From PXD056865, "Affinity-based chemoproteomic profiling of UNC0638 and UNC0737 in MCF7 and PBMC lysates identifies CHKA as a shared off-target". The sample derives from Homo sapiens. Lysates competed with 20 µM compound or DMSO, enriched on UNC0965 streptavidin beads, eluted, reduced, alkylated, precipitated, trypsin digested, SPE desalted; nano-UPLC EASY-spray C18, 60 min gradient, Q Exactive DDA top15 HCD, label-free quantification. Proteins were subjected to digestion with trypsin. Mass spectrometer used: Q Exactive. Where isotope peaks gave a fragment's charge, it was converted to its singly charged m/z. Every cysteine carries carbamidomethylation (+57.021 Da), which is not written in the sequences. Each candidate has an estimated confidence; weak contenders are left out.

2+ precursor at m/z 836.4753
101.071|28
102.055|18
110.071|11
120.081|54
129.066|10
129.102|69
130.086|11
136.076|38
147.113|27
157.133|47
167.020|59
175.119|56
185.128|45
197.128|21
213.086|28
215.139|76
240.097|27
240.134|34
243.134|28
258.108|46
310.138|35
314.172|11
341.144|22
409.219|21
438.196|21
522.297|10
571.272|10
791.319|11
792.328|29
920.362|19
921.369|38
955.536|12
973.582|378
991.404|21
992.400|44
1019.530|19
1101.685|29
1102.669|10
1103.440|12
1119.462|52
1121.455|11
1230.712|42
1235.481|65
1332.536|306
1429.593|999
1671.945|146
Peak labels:
175.119 → y1
409.219 → y3
522.297 → y4
973.582 → y8
1101.685 → y9
1230.712 → y10
185.128 → b2
314.172 → b3
571.272 → b5
157.133 → a2
1671.945 → parent
101.071 → immonium Q
102.055 → immonium E
120.081 → immonium F
Best hit: ALEQEKPQLLIFSR (99%)
Formula: C76H126N20O22 | Matched intensity: 29% | Cleavages seen: 8 of 13 | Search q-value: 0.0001 | Protein match: NACHT, LRR and PYD domains-containing protein 1 (NLRP1, Q9C000) | Residues: 973-986 | Measured neutral mass: 1670.936 Da | Residues the ladder does not order: A1-L2, P7-L10, F12-S13